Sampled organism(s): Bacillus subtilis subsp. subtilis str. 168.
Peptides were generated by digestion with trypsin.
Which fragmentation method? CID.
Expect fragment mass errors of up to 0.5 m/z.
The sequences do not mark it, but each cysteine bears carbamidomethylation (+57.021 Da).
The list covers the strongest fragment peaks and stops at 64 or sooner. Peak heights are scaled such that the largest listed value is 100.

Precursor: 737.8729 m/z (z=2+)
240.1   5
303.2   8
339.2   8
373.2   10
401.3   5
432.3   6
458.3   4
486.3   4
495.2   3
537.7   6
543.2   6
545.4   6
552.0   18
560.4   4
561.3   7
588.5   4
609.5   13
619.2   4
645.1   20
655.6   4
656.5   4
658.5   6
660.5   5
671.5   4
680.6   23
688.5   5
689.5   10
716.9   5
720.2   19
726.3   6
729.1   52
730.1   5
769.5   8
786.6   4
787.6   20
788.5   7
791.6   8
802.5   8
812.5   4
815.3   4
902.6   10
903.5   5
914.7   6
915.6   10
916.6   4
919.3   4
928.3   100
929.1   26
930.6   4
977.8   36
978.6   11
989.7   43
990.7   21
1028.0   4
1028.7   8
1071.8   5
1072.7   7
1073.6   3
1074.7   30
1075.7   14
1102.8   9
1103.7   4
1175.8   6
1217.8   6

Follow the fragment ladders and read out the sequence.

The precursor, m/z 737.8729 with charge state 2+, has neutral mass 1473.731 Da.

y series, read from the C-terminus, starting from water plus a proton (19.018):
y2 303.2: +284.2 = a gap that fits F + H, or H + M(+15.99), or K/Q + R (order open)
y3 432.3: +129.1 = E
y4 545.4: +113.1 = L/I
y5 658.5: +113.1 = L/I
y6 787.6: +129.1 = E
y7 902.6: +115.0 = D
y8 989.7: +87.1 = S
y9 1102.8: +113.1 = L/I
y10 1217.8: +115.0 = D
Gap between the last y ion and the whole peptide (MH+): 256.9 = a gap that fits A + W, or C(+57.02) + P, or E + K/Q, or R + T (order open)

The b ions, taken from the N-terminus, build up from a proton (1.007):
b? 373.2: +372.2 = a gap consistent with W + W
b? 486.3: +113.1 = L/I
b? 688.5: +202.2 = a gap that fits A + M, or D + S, or T + T (order open)
b? 930.6: +242.1 = a gap that fits E + L/I, or K/Q + N (order open)

The steps fix [256.9 Da]DLSDELLE[284.2 Da], where a mass stands for residues that they leave open. Read L as L or I.

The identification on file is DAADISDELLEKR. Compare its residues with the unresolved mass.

256.9 Da is DAA, whose residues add up to 257.101.
284.2 Da is KR, whose residues add up to 284.196.
Whole peptide: calculated 1473.731 Da, measured 1473.731.

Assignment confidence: high, 99%
Peaks accounted for:
- p-H2O++, 729.1
- y8, 989.7
- y12++, 680.6
- y8 13C, 990.7
- y11++, 645.1
- y6, 787.6
- y9++, 552.0
- y10++, 609.5
- b4, 373.2
- y7, 902.6
- y9, 1102.8
- y2, 303.2
- y6-H2O, 769.5
- y6 13C, 788.5
- y4, 545.4
- y3, 432.3
- y5, 658.5
- y10, 1217.8
- b3-H2O, 240.1
- y7 13C, 903.5
- b7, 688.5
- a5, 458.3
- b5, 486.3
- y9 13C, 1103.7
- b9, 930.6